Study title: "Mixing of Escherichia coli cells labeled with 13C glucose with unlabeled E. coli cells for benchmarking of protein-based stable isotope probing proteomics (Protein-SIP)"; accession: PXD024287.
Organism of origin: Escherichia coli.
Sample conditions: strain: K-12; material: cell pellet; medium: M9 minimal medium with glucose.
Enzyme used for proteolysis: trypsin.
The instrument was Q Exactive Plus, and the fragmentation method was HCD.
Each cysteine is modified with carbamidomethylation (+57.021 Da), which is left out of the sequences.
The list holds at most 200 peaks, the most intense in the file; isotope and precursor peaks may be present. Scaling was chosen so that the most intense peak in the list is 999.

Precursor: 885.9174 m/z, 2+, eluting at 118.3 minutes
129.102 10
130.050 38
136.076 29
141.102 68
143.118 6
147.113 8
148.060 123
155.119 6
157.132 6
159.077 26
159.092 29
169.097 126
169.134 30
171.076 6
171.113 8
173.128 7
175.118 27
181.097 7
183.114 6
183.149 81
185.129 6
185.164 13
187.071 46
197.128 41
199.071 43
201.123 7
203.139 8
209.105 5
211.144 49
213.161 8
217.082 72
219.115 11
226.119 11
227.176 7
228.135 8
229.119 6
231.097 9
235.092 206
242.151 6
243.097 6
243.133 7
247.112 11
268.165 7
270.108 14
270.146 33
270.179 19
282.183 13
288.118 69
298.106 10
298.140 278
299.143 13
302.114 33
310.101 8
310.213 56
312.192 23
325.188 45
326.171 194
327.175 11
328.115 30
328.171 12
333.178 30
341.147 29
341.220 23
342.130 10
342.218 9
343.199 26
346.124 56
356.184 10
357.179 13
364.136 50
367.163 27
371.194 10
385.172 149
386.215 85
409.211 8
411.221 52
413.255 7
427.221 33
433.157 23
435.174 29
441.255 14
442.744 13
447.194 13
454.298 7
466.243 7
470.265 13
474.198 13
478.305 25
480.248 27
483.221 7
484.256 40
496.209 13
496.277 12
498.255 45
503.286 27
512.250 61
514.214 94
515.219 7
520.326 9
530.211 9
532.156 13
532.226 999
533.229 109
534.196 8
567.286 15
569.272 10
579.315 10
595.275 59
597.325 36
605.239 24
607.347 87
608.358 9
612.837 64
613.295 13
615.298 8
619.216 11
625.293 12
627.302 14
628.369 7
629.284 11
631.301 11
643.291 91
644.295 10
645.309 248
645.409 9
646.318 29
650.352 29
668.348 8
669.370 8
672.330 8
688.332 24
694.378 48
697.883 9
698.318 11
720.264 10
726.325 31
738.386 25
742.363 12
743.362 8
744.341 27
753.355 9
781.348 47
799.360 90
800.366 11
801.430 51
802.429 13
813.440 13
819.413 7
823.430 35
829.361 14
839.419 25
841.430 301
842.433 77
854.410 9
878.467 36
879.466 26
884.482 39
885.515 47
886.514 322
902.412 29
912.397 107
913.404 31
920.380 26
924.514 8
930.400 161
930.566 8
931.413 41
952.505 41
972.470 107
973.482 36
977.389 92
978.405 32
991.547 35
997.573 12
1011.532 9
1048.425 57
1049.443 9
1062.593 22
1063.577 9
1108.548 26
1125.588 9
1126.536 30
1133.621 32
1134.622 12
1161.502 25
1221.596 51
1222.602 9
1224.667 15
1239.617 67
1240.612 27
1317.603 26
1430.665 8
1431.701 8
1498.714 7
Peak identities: 130.050 (y1-H2O), 141.102 (internal PA-CO), 148.060 (y1), 159.077 (a2), 159.092 (Imm-W), 169.097 (internal PA), 169.134 (internal PV-CO), 183.149 (internal PI-CO), 185.164 (internal VL-CO), 187.071 (b2), 197.128 (internal PV), 201.123 (internal ID-CO), 211.144 (internal PI), 213.161 (internal VL), 217.082 (y2-H2O), 229.119 (internal ID), 231.097 (internal ET), 235.092 (y2), 270.108 (b3-H2O), 282.183 (internal LPA), 288.118 (b3), 298.140 (internal PAE), 299.143 (internal PAE iso1), 302.114 (internal DW), 310.213 (internal PVL), 312.192 (internal TPI), 326.171 (internal PID), 327.175 (internal PID iso1), 328.171 (internal MPV), 346.124 (y3-H2O), 357.179 (a4), 364.136 (y3), 367.163 (b4-H2O), 385.172 (b4), 411.221 (internal LPAE), 427.221 (internal TPID), 433.157 (internal DWM), 435.174 (y4), 441.255 (internal MPVL), 478.305 (internal PVLPA), 480.248 (b5-H2O), 498.255 (b5), 512.250 (internal PIDW), 514.214 (y5-H2O), 515.219 (y5-H2O iso1), 530.211 (internal DWMP), 532.226 (y5), 533.229 (y5 iso1), 595.275 (b6-H2O), 607.347 (internal PVLPAE), 627.302 (y6-H2O), 643.291 (internal PIDWM), 644.295 (internal PIDWM iso1), 645.309 (y6), 646.318 (y6 iso1), 781.348 (b7-H2O), 799.360 (b7), 800.366 (b7 iso1), 841.430 (y8), 842.433 (y8 iso1), 902.412 (a8), 912.397 (b8-H2O), 913.404 (b8-H2O iso1), 930.400 (b8), 972.470 (y9), 1221.596 (b11-H2O), 1222.602 (b11-H2O iso1), 1239.617 (b11), 1240.612 (b11 iso1)
Candidate: GETPIDWMPVLPAESE
Confidence: high, 99%
Mass error: +1.2 ppm | Share of listed intensity explained: 66% | Bonds covered: 12 of 15 | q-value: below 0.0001 | Protein match: Uracil-DNA glycosylase (ung, Q8X444)